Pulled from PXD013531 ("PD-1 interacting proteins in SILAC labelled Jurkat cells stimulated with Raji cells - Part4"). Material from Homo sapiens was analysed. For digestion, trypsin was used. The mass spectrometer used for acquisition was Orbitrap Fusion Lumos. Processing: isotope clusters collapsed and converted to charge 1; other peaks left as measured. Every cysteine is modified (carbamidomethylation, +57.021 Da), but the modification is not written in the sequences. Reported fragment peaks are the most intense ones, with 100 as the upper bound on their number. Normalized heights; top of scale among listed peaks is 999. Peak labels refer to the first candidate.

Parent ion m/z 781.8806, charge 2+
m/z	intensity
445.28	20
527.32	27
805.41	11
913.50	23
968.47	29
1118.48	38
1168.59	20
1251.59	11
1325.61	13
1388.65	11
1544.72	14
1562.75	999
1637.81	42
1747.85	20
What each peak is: 445.28 [y3 +LFR[+10.0083]], 1325.61 [y10], 1118.48 [b9], 1562.75 [prec]
Sequences that fit:
1) AR[+10.0083]FEELCSDLFR[+10.0083] (tentative)